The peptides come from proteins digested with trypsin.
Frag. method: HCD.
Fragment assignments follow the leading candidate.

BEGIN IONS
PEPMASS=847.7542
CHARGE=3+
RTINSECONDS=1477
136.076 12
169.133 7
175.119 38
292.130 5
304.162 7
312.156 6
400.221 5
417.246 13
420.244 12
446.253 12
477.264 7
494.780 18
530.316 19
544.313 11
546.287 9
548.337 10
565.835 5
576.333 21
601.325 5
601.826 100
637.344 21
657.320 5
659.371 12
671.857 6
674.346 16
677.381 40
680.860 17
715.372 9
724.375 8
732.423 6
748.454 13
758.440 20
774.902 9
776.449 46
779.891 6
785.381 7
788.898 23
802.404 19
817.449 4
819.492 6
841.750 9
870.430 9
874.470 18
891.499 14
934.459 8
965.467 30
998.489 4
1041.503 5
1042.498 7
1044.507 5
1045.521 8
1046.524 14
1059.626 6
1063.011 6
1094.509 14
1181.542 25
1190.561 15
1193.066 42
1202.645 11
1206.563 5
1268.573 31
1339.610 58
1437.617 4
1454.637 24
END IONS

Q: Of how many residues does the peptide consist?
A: The peptide has 20 residues.

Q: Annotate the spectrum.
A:
| m/z | ion |
|---|---|
| 175.12 | y1 +R |
| 304.16 | y2 +E |
| 417.25 | y3 +L |
| 546.29 | y4 +E |
| 674.35 | y5 +Q |
| 802.40 | y6 +Q |
| 965.47 | y7 +Y |
| 1094.51 | y8 +E |
| 1181.54 | y9 +S |
| 1268.57 | y10 +S |
| 1339.61 | y11 +A |
| 1454.64 | y12 +D |
| 891.50 | b6 |
| 446.25 | b6++ |
| 494.78 | b7++ +P |
| 544.31 | b8++ +V |
| 1202.65 | b9 +D |
| 601.83 | b9++ |
| 637.34 | b10++ +A |
| 680.86 | b11++ +S |
| 724.38 | b12++ +S |
| 788.90 | b13++ +E |
| 870.43 | b14++ +Y |
| 934.46 | b15++ +Q |
| 998.49 | b16++ +Q |
| 1063.01 | b17++ +E |
| 400.22 | y3-NH3 |
| 657.32 | y5-NH3 |
| 785.38 | y6-NH3 |
| 1437.62 | y12-NH3 |
| 817.45 | b5-NH3 |
| 874.47 | b6-NH3 |
| 671.86 | b11-H2O++ |
| 715.37 | b12-H2O++ |
| 779.89 | b13-H2O++ |
| 841.75 | prec-H2O+++ |
| 292.13 | int(YQ) |
| 312.16 | int(PVD) |
| 136.08 | immonium Y |

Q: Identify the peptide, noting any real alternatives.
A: [+304.2071]-RQTSGGPVDASSEYQQELER, near certain